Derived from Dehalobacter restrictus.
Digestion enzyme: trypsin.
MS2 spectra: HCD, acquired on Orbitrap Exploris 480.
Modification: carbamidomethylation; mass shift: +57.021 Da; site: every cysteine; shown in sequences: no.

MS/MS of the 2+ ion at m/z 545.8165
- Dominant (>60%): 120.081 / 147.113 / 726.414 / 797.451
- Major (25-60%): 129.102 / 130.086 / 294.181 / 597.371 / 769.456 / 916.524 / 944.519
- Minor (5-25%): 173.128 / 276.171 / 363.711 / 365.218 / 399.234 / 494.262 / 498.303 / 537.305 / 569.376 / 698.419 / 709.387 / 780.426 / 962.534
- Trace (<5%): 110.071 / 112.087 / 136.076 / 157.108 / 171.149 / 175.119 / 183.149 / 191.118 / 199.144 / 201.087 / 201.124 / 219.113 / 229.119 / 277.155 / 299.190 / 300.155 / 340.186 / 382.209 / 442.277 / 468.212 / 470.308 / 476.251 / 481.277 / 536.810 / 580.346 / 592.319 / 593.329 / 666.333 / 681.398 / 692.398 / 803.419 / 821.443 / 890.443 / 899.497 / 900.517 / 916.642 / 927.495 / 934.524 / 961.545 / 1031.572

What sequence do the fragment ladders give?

The 2+ precursor ion, m/z 545.8165, has neutral mass 1089.618 Da.

y series, read from the C-terminus, beginning at water plus a proton (19.018):
y1 147.113: +128.095 = K
y2 294.181: +147.068 = F
y3 365.218: +71.037 = A
y4 494.262: +129.044 = E
y5 593.329: +99.067 = V
y6 692.398: +99.069 = V
y7 821.443: +129.045 = E
y8 934.524: +113.081 = L/I
Delta mass, final y ion to intact peptide (MH+): 156.10 = R

b series, N-terminal residue first, counted from a proton (1.007):
b? 399.234: +398.227 = a gap (residues unknown)
b? 498.303: +99.069 = V
b? 597.371: +99.068 = V
b? 726.414: +129.043 = E
b? 797.451: +71.037 = A
b? 944.519: +147.068 = F
Remainder from the last b ion to MH+ minus water: 128.10 = K

The peptide comes out as RLEVVEAFK, calculated mass 1089.618 Da. Caveat: nothing in these steps tells L from I.

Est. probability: 0.99
Assigned peaks: imm. R-NH3 (112.087), imm. F (120.081), y1-H2O (129.102), y1-NH3 (130.086), y1 (147.113), internal VV-CO (171.149), internal AF-CO (191.118), internal VV (199.144), internal EA (201.087), internal EV-CO (201.124), internal AF (219.113), internal EV (229.119), y2-H2O (276.171), y2-NH3 (277.155), y2 (294.181), b5++ (299.190), internal VEA (300.155), b6++ (363.711), y3 (365.218), b3-NH3 (382.209), b3 (399.234), a4 (470.308), y4-H2O (476.251), b4-NH3 (481.277), y4 (494.262), b4 (498.303), parent-H2O++ (536.810), parent-NH3++ (537.305), a5 (569.376), b5-NH3 (580.346), y5 (593.329), b5 (597.371), y6 (692.398), a6 (698.419), b6-NH3 (709.387), b6 (726.414), a7 (769.456), b7-NH3 (780.426), b7 (797.451), y7 (821.443), a8 (916.524), b8-NH3 (927.495), y8 (934.524), b8 (944.519)